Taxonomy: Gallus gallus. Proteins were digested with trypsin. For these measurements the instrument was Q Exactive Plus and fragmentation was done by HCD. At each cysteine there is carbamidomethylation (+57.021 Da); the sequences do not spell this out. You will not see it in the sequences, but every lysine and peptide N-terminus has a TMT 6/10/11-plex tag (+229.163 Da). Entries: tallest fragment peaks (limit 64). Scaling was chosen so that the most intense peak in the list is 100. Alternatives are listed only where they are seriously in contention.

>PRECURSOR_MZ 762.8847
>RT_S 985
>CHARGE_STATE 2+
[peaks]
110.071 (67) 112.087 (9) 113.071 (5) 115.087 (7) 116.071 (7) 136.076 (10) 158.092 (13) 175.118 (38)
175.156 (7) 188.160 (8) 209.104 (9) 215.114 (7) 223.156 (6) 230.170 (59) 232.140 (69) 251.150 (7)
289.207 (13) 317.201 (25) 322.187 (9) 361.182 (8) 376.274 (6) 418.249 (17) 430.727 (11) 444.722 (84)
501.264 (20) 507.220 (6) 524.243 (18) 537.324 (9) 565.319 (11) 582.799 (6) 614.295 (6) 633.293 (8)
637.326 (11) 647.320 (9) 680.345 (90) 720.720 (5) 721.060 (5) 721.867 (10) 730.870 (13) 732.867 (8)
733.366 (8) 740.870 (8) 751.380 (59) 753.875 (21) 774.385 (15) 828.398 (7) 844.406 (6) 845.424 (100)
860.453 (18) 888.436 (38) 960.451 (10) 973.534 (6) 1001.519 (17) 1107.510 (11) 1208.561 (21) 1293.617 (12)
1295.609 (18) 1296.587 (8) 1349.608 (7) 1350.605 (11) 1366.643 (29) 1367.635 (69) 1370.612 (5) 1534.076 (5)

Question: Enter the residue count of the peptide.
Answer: Residues: 11.

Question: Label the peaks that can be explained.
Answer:
| m/z | ion |
|---|---|
| 110.071 | imm. H |
| 112.087 | imm. R-NH3 |
| 136.076 | imm. Y |
| 158.092 | y1-NH3+ |
| 175.118 | y1+ |
| 209.104 | internal-AH |
| 215.114 | y2-NH3+ |
| 223.156 | internal-HI-CO |
| 230.170 | intact tag |
| 232.140 | y2+ |
| 251.150 | internal-HI |
| 289.207 | a1+ |
| 317.201 | b1+ |
| 322.187 | internal-AHI |
| 361.182 | y3+ |
| 418.249 | b2+ |
| 444.722 | b6++ |
| 501.264 | b7++ |
| 507.220 | y4-NH3+ |
| 524.243 | y4+ |
| 537.324 | a3+ |
| 565.319 | b3+ |
| 582.799 | b8++ |
| 637.326 | y5+ |
| 647.320 | b9++ |
| 680.345 | b4+ |
| 733.366 | b5-H2O+ |
| 751.380 | b5+ |
| 753.875 | p-H2O++ |
| 774.385 | y6+ |
| 828.398 | y7-NH3+ |
| 845.424 | y7+ |
| 888.436 | b6+ |
| 960.451 | y8+ |
| 1001.519 | b7+ |
| 1107.510 | y9+ |
| 1208.561 | y10+ |
| 1293.617 | b9+ |

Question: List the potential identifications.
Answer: STFDAHIYEGR, near certain